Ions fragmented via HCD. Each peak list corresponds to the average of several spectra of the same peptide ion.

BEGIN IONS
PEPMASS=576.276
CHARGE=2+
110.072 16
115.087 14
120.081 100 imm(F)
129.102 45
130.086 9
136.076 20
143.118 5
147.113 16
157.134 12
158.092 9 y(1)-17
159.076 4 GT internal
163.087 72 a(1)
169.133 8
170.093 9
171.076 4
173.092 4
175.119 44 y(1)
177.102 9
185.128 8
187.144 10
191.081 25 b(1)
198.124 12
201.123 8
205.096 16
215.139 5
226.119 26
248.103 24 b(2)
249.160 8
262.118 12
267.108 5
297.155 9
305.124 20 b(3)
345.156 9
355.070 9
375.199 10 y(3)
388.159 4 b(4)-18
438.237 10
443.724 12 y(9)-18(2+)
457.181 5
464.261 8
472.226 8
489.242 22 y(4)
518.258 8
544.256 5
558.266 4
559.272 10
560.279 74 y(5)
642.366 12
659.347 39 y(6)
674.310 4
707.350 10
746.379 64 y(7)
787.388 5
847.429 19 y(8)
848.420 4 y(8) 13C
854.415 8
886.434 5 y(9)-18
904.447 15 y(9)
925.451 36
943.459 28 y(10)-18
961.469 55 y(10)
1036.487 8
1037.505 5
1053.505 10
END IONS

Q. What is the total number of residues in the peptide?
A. A total of 11 residues.

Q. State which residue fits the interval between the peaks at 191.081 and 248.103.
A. Measured gap 57.022 versus residue mass 57.021: a match to glycine (G).

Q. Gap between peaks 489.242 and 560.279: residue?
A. The separation is 71.037, consistent with alanine (A) at residue mass 71.037.

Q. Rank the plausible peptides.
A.
* (+43.01)-FGGTSVANAER (99%)

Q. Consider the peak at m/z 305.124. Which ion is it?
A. The m/z 305.124 peak is b(3), meaning the first 3 residues (FGG), charge 1+.

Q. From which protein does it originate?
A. Bifunctional aspartokinase/homoserine dehydrogenase 1 (thrA, P00561), residues 6 to 16.

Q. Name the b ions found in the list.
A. b1, b2 and b3.

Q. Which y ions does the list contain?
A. y1, y3, y4, y5, y6, y7, y8, y9 and y10.